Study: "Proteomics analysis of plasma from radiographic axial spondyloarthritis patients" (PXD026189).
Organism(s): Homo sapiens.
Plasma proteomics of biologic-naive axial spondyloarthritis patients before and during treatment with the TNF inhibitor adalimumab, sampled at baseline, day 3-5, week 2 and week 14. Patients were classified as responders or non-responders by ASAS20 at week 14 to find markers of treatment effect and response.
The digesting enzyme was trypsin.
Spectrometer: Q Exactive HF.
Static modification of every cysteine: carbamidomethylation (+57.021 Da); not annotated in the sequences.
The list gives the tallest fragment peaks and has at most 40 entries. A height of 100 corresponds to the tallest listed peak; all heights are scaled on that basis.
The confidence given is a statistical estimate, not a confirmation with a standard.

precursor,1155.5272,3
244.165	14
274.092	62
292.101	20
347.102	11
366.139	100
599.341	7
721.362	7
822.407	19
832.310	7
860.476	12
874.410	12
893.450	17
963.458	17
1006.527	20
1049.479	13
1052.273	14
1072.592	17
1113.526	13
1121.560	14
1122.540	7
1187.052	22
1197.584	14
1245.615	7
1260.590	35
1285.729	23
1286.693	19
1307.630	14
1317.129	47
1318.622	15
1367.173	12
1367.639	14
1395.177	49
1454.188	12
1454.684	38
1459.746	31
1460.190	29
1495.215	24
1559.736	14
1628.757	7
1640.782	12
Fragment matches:
- y6, 721.362
- y7 +T, 822.407
- y8 +A, 893.450
- y9 +L, 1006.527
- y10 +D, 1121.560
- y11 +W, 1307.630
- y12 +F, 1454.684
- y13 +W, 1640.782
- y15^2 +RE, 963.458
- y17^2 +GD, 1049.479
- y18^2 +Q, 1113.526
- y19^2 +F, 1187.052
- y20^2 +F, 1260.590
- y21^2 +L, 1317.129
- y23^2 +GV, 1395.177
- y25^2 +AE, 1495.215
- y26^2 +Q(deam), 1559.736
- b3 +GEC, 347.102
- b8, 832.310
Best hit: GECQ(deam)AEGVLFFQGDREWFWDLATGTMKER, probability 0.95
Elemental formula: C154H222N40O48S2
Precursor mass error: -0.1 ppm
Explained intensity: 47%
Bonds covered: 17 of 28
Protein: Hemopexin (HPX, P02790)
Protein positions: 152-180
Species: Homo sapiens